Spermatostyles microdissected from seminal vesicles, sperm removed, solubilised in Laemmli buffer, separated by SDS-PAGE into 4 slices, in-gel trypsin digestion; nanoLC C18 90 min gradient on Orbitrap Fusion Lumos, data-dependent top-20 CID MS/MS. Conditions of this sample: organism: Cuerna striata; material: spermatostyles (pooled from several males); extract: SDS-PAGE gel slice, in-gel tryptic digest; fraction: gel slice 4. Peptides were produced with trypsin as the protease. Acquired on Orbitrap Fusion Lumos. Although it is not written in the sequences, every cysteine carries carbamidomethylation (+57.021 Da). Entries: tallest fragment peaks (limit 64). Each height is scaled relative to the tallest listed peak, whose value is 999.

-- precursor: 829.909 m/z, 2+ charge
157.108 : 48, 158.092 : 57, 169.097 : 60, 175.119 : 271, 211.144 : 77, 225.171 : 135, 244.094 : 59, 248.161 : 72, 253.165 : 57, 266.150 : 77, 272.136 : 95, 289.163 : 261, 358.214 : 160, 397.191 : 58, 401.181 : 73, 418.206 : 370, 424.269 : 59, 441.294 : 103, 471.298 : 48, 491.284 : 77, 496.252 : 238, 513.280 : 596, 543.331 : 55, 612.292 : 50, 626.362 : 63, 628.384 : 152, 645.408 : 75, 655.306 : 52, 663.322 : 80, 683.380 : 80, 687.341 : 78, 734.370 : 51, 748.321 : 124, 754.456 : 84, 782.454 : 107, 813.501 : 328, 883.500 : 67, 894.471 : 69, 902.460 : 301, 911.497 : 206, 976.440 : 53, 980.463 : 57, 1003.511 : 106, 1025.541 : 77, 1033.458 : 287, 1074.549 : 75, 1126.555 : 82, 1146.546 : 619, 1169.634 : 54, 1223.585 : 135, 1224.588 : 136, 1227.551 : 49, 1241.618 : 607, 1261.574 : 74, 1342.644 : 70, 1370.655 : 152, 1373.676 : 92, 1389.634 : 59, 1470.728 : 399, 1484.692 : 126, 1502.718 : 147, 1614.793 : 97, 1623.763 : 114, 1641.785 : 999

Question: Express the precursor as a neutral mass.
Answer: It is 1657.803 Da, since (m/z − 1.00728) × 2 gives that value.

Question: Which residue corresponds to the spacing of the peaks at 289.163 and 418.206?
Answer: A difference of 129.043 is observed; it matches glutamate (E), residue mass 129.043.

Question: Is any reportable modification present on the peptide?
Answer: No reportable modification.

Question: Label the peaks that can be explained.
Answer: y1-H2O (157.108), y1-NH3 (158.092), y1 (175.119), internal-QD (244.094), b2-NH3 (253.165), y2-NH3 (272.136), y2 (289.163), y3-NH3 (401.181), y3 (418.206), b4-NH3 (496.252), b4 (513.280), b5 (626.362), b6 (683.380), y6 (748.321), a7 (754.456), b7 (782.454), a8 (883.500), b8-NH3 (894.471), b8 (911.497), y8 (976.440), b9 (1025.541), y9 (1033.458), y10 (1146.546), b11-H2O (1223.585), b11-NH3 (1224.588), b11 (1241.618), y11 (1261.574), b12 (1370.655), y12 (1389.634), b13 (1484.692), y13 (1502.718)

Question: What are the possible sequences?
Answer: RLQDIGVENTDENR
Match confidence: secure, 99%